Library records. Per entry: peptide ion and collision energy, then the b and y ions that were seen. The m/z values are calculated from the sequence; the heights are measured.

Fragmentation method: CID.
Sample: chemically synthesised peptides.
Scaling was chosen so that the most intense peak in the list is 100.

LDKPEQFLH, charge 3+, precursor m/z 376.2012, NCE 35
858.436(2) <b7>
770.383(7) <y6>
544.288(2) <y4>
507.256(100) <y8++>
486.263(2) <b8++>
454.266(1) <b4>
449.743(41) <y7++>
429.721(1) <b7++>
416.229(7) <y3>
385.695(1) <y6++>
357.213(2) <b3>
356.187(4) <b6++>
292.158(2) <b5++>
269.161(3) <y2>
229.118(6) <b2>
156.077(13) <y1>

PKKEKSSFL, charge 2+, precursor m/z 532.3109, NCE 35
966.562(5) <y8>
932.520(4) <b8>
838.467(98) <y7>
785.452(7) <b7>
710.372(25) <y6>
698.420(2) <b6>
611.388(10) <b5>
581.329(14) <y5>
483.293(31) <b4>
466.764(100) <b8++>
453.234(4) <y4>
419.737(7) <y7++>
393.229(2) <b7++>
366.202(2) <y3>
354.250(5) <b3>
349.713(2) <b6++>
279.170(9) <y2>
226.155(39) <b2>

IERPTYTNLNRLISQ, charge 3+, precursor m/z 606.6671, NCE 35
843.505(2) <y7>
836.462(22) <b14++>
792.946(100) <b13++>
736.404(11) <b12++>
730.421(5) <y6>
679.862(3) <b11++>
616.378(1) <y5>
597.336(2) <b5>
544.790(5) <b9++>
529.801(2) <y9++>
488.248(3) <b8++>
479.277(2) <y8++>
460.277(1) <y4>
347.193(1) <y3>
234.108(11) <y2>